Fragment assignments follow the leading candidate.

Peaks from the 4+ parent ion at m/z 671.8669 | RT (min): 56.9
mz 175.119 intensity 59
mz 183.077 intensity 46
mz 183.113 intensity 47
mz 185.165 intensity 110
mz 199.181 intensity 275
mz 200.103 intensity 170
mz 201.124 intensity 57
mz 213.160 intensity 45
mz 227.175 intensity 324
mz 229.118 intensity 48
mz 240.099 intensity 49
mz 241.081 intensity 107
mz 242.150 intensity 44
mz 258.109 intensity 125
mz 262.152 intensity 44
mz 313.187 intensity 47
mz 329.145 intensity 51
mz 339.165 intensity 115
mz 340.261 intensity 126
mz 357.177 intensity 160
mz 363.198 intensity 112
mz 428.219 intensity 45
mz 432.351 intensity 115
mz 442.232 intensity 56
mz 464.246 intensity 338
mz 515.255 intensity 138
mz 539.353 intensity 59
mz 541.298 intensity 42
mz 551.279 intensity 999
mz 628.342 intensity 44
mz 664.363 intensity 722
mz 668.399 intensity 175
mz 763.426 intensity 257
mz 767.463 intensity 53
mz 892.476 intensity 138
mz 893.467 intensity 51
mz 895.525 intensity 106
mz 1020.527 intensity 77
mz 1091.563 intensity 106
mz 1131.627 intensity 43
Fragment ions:
  175.119 y1 +R
  262.152 y2 +S
  363.198 y3 +T
  464.246 y4 +T
  551.279 y5 +S
  664.363 y6 +L
  763.426 y7 +V
  892.476 y8 +E
  1020.527 y9 +Q
  1091.563 y10 +A
  227.175 b2 +LL
  340.261 b3 +L
  539.353 b5 +AQ
  668.399 b6 +E
  767.463 b7 +V
  895.525 b8 +Q
  199.181 a2
  183.113 LS-H2O internal
  185.165 VL-CO internal
  200.103 AQ internal
  201.124 LS internal
  213.160 VL internal
  229.118 EV internal
  240.099 QE-H2O internal
  242.150 QL internal
  258.109 QE internal
  313.187 LAQ internal
  329.145 AQE internal
  339.165 QEV-H2O internal
  357.177 QEV internal
  442.232 LAQE internal
Proposed sequence: LLLAQEVQLDQTLQAQEVLSTTSR
Probability: 0.99
Elemental formula: C115H198N32O41 | Theoretical neutral mass: 2683.4392 Da | Share of listed intensity explained: 89% | Bond coverage: 16 of 23 | Observed mass: 2683.438 Da

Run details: Origin (species): Homo sapiens. Proteolysis was carried out with trypsin. Fragmentation mode: HCD.